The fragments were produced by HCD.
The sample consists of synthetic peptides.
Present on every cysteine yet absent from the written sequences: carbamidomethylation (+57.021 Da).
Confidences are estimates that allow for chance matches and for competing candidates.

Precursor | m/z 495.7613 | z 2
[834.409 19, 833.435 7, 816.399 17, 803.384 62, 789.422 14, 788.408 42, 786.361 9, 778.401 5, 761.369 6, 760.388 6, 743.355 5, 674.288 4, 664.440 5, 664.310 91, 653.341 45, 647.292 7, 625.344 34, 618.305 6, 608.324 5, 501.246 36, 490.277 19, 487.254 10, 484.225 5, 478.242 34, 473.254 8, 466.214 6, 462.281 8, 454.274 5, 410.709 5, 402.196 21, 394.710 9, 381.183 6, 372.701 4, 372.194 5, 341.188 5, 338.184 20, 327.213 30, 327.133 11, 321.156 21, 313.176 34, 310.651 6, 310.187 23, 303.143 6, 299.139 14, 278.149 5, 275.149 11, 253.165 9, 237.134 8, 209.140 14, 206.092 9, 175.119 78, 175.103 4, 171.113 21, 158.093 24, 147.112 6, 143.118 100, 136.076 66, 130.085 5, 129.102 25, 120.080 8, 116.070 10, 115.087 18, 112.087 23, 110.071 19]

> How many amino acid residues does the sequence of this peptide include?
7 amino acid residues.

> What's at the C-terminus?
That is arginine (R).

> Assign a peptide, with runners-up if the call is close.
GLRYYYR
Est. probability: 0.98

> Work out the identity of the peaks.
a2 = 143.118; y4 = 664.310; y1 = 175.119; Imm-Y = 136.076; y5-NH3 = 803.384; b5 = 653.341; a6 = 788.408; y3 = 501.246; a5 = 625.344; b3 = 327.213; y1-NH3 = 158.093; Imm-R-NH3 = 112.087; b3-NH3 = 310.187; y2-NH3 = 321.156; b2 = 171.113; y5-NH3^2 = 402.196; y2 = 338.184; b4 = 490.277; b6 = 816.399; internal YY-CO = 299.139; internal YY = 327.133; b4-NH3 = 473.254; a4 = 462.281; y5^2 = 410.709; y3-NH3 = 484.225